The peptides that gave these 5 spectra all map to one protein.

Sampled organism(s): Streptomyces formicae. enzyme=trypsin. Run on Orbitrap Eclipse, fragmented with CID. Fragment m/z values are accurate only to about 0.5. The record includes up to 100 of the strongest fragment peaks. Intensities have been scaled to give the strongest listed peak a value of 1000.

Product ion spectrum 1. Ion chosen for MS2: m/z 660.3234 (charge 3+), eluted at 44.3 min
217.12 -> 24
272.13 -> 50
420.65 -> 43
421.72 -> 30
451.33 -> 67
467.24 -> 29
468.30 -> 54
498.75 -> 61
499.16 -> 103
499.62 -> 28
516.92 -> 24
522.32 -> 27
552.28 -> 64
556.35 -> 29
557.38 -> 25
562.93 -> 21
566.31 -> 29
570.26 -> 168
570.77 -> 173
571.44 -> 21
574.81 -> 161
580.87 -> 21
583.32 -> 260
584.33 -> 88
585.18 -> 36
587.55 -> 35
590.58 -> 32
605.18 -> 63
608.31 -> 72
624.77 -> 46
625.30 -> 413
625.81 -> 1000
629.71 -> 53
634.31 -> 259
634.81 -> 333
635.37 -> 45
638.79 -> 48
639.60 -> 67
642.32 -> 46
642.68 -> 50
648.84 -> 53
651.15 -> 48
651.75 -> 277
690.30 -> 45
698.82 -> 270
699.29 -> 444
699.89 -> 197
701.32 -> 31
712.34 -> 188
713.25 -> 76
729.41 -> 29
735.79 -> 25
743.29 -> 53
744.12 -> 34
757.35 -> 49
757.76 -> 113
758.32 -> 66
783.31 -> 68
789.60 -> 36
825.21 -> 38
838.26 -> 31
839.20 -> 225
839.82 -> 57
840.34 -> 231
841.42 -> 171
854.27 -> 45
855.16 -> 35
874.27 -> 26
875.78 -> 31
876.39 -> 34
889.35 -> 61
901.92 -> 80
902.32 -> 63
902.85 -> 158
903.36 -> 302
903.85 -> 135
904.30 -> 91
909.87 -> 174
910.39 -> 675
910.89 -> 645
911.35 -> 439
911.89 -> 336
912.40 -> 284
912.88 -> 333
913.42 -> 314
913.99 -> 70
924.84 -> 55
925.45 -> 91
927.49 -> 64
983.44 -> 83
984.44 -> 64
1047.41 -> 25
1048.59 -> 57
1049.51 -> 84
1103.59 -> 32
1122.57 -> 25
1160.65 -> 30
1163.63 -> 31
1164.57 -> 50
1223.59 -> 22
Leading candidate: (tmtpro)-YDEAAERPGGYYQR
Match probability: 0.99
What each peak is: b1 at 468.30, b7 2+ at 570.77, b2 at 583.32, b2 isotope at 584.33, y11 2+ at 634.31, y12 2+ at 699.29, b3 at 712.34, b3 isotope at 713.25, y6 at 743.29, b11 2+ at 757.76, b4 at 783.31, b12 2+ at 839.20, y7 at 840.34, b5 at 854.27, b13 2+ at 903.36, b6 at 983.44, b6 isotope at 984.44

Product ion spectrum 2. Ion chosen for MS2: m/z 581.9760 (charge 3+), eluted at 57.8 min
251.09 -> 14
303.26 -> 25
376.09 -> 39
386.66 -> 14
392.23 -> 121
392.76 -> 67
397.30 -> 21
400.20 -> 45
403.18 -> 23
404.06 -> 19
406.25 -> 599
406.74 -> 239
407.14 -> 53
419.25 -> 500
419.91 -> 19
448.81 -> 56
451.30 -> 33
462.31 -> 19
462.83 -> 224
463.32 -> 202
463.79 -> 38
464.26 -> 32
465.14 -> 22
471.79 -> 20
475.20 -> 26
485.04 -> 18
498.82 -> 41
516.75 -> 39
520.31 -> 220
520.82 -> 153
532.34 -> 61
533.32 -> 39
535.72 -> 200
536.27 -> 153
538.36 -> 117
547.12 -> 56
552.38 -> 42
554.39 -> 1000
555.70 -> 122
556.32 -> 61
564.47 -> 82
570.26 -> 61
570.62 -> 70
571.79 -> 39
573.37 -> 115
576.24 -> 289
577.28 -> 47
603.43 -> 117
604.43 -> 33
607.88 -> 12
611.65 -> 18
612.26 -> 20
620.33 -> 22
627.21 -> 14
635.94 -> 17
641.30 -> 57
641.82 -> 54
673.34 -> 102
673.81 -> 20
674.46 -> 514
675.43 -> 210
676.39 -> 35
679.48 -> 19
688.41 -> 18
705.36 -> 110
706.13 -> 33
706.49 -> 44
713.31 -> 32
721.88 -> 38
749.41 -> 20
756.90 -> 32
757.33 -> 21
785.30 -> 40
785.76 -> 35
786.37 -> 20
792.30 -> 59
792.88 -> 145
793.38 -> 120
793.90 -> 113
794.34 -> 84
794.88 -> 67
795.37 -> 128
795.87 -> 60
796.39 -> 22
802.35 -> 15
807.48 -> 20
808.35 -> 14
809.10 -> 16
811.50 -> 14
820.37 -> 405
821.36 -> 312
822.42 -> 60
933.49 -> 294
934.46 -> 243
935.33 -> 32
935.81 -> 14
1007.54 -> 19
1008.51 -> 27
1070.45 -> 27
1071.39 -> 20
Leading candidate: (tmtpro)-AVGAAHLDELC(cam)AGR
Match probability: 0.99
What each peak is: y3 at 303.26, b6 2+ at 406.25, b7 2+ at 462.83, b8 2+ at 520.31, b3 at 532.34, y9 2+ at 535.72, b4 at 603.43, b4 isotope at 604.43, b5 at 674.46, b5 isotope at 675.43, y6 at 705.36, b12 2+ at 756.90, y7 at 820.37, y8 at 933.49, y9 at 1070.45, y9 isotope at 1071.39

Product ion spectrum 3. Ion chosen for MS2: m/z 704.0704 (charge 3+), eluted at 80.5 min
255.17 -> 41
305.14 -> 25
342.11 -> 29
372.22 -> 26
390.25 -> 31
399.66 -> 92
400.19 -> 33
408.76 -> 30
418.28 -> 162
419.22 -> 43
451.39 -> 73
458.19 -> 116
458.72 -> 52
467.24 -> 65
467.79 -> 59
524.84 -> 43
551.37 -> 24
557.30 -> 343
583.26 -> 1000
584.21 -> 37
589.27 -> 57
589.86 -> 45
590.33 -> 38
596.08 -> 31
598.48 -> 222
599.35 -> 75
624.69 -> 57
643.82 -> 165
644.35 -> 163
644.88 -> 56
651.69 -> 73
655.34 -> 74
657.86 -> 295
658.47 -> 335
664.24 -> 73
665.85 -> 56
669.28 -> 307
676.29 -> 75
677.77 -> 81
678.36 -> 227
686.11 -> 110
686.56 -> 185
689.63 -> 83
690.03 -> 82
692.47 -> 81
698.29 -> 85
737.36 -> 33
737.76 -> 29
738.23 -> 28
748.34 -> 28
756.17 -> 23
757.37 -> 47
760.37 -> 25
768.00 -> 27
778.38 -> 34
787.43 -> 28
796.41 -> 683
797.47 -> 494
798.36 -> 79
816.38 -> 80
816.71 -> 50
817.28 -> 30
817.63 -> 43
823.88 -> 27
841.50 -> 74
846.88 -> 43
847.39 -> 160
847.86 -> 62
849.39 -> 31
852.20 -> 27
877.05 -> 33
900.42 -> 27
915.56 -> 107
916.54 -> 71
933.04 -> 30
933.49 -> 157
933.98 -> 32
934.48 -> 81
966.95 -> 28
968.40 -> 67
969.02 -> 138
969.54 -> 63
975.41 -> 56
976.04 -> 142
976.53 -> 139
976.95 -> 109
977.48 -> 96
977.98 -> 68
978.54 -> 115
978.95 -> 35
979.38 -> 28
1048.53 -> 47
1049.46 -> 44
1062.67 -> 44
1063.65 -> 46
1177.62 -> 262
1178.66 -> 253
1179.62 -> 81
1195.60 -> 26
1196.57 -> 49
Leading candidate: (tmtpro)-LPSTLVFDHPTPAAIAR
Match probability: 0.99
What each peak is: b1 at 418.28, b1 isotope at 419.22, y9-H2O 2+ or b6 2+ at 458.19, y9 2+ at 467.24, y10 2+ at 524.84, y11 2+ or y6 at 598.48, b9 2+ at 657.86, precursor-H2O 3+ at 698.29, y8 at 796.41, b5 at 816.38, y16 2+ at 847.39, b6 at 915.56, b6 isotope at 916.54, b15 2+ at 933.04, y9 at 933.49, b16 2+ at 969.02, y10 at 1048.53, b7 at 1062.67, b8 at 1177.62, y11 at 1195.60

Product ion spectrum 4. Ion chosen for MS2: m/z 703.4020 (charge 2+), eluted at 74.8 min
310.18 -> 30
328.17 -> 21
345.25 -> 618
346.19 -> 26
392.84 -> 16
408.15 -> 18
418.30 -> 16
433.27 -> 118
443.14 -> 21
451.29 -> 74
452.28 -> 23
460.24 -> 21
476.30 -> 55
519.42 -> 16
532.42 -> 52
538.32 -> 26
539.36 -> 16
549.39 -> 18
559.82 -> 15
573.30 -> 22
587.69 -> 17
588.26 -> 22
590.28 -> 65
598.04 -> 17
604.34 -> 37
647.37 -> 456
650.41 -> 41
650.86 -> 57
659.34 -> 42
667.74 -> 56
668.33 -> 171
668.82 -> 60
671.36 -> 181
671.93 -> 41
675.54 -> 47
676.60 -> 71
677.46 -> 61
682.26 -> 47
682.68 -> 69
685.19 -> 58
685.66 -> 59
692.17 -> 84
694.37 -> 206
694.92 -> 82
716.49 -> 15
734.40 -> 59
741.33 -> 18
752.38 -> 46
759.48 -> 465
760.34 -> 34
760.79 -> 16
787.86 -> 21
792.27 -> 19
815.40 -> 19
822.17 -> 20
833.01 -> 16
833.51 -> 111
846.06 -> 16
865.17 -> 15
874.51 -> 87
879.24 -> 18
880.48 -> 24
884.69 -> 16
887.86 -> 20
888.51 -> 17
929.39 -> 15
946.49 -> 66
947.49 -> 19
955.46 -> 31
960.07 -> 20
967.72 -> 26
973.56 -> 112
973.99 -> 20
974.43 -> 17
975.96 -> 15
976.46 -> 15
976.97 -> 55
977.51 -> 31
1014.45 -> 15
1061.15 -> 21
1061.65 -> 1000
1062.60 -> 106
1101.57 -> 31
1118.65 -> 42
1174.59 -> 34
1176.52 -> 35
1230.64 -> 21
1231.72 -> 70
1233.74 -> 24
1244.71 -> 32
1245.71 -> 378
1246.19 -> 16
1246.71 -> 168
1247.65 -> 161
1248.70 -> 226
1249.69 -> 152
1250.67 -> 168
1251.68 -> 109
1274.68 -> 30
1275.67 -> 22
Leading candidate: (tmtpro)-QVDSVLDGLR
Match probability: 0.99
What each peak is: y3 at 345.25, b1 at 433.27, y4 at 460.24, b2 at 532.42, y5 at 573.30, b3 at 647.37, precursor-H2O 2+ at 694.37, b4 at 734.40, y7 at 759.48, y7 isotope at 760.34, b5 at 833.51, y8 at 874.51, y9-H2O at 955.46, y9 at 973.56, b7 at 1061.65, b7 isotope at 1062.60, b8-NH3 at 1101.57, b8 at 1118.65, b9 at 1231.72

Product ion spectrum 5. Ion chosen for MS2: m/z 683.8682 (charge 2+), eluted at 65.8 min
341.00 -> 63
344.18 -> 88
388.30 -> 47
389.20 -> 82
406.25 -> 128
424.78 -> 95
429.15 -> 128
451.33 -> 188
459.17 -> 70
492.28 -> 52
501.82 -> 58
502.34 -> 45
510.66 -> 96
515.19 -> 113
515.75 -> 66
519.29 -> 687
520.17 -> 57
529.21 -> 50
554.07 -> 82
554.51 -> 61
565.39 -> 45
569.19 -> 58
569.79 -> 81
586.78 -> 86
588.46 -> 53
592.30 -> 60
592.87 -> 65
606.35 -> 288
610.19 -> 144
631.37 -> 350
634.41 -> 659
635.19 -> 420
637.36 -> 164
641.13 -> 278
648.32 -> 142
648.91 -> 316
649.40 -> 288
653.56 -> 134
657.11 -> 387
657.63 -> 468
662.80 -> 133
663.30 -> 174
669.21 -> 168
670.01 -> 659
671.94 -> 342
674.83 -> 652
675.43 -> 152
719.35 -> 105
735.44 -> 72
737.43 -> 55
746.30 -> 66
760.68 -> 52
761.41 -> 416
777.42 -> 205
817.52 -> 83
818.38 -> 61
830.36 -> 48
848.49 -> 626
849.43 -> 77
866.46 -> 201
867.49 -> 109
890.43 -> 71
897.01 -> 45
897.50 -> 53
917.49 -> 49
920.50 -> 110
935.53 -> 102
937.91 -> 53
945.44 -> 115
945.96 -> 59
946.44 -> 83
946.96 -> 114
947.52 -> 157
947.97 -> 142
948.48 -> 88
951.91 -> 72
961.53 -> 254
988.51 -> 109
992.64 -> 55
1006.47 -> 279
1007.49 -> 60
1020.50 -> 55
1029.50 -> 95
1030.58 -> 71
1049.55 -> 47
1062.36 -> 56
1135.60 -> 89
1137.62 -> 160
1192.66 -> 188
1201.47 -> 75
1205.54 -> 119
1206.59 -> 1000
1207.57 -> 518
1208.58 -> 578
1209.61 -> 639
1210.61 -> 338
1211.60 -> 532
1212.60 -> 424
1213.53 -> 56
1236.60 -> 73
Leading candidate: (tmtpro)-TAELESAWR
Match probability: 0.99
What each peak is: y2-NH3 at 344.18, b1 at 406.25, y4-NH3 at 502.34, y4 at 519.29, y4 isotope at 520.17, b3-H2O at 588.46, b3 at 606.35, y5 at 648.32, precursor-H2O 2+ at 674.83, b4 at 719.35, y6 at 761.41, b5 at 848.49, b5 isotope at 849.43, y7 at 890.43, b6-H2O at 917.49, b6 at 935.53, y8 at 961.53, b7-H2O at 988.51, b7 at 1006.47, b7 isotope at 1007.49, b8 at 1192.66

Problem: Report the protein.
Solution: Malonyl CoA-acyl carrier protein transacylase (KY5_7334, A0A291QLB3).